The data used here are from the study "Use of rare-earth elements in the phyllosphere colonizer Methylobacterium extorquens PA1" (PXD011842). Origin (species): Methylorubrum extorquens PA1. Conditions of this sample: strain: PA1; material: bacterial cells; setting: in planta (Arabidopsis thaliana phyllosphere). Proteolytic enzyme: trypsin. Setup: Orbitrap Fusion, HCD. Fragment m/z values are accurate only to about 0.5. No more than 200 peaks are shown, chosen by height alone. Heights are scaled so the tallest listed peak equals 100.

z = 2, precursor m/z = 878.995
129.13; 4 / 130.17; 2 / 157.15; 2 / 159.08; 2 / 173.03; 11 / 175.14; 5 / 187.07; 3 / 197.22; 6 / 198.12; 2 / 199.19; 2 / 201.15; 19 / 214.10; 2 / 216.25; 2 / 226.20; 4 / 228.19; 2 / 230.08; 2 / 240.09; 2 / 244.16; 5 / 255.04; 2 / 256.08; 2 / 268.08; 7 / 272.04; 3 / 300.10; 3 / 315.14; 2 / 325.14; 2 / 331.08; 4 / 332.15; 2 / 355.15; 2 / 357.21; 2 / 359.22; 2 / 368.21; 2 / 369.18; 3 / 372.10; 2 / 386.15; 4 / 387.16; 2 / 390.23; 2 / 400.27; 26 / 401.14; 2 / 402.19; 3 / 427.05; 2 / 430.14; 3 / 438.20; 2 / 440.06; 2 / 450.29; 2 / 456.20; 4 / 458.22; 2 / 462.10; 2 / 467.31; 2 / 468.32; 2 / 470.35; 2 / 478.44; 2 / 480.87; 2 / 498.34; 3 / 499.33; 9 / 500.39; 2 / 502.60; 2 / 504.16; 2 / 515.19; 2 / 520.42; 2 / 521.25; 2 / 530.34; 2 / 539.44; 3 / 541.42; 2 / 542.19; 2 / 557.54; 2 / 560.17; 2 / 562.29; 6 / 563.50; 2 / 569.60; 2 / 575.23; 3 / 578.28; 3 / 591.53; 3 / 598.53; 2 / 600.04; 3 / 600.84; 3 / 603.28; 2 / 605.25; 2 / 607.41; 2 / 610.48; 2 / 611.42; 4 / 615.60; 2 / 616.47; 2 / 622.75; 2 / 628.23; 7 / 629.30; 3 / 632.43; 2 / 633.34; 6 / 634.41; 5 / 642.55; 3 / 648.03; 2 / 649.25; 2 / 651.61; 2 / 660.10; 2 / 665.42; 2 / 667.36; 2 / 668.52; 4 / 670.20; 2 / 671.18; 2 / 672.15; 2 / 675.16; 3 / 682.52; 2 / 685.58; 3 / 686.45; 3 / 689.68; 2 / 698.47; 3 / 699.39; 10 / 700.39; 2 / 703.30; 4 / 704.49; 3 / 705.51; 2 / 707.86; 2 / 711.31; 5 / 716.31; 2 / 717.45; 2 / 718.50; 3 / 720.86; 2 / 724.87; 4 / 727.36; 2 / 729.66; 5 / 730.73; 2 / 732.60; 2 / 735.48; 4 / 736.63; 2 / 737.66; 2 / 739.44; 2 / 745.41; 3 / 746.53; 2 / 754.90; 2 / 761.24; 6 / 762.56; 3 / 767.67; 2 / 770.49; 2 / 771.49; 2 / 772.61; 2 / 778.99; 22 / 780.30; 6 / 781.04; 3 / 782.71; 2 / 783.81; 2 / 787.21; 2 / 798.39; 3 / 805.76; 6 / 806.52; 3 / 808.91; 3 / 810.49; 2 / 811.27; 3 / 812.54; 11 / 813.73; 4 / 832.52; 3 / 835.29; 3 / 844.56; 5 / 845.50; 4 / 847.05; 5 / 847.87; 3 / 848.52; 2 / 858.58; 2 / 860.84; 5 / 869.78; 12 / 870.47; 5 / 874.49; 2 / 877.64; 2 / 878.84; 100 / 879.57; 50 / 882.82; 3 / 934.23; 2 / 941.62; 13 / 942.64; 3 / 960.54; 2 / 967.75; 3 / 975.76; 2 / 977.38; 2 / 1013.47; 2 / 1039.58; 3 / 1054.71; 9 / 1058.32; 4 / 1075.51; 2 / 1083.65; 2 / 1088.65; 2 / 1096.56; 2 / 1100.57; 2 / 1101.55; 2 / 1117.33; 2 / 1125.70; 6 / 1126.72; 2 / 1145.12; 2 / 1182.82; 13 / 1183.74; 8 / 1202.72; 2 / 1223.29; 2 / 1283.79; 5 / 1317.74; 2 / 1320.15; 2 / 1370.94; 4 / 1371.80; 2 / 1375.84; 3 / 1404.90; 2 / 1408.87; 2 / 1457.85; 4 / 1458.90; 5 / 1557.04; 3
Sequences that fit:
* TVVSSTGALELAEVPKR - almost certain, 99%
PTMs: none | Molecular formula: C76H133N21O26 | Order taken from the database: T1-V2, A12-E13, P15-K16
Ions assigned: 157.15 y1-H2O, 173.03 a2, 175.14 y1, 201.15 b2, 300.10 b3, 359.22 a4, 369.18 b4-H2O, 400.27 y3, 401.14 y3 isotope, 456.20 b5-H2O, 499.33 y4, 500.39 y4 isotope, 575.23 b6, 611.42 y5-NH3, 632.43 b7, 642.55 y12^2+, 699.39 y6, 700.39 y6 isotope, 703.30 b8, 778.99 y15^2+, 812.54 y7, 813.73 y7 isotope, 869.78 parent-H2O^2+, 941.62 y8, 942.64 y8 isotope, 1054.71 y9, 1125.70 y10, 1126.72 y10 isotope, 1182.82 y11, 1183.74 y11 isotope, 1283.79 y12, 1370.94 y13, 1371.80 y13 isotope, 1457.85 y14, 1557.04 y15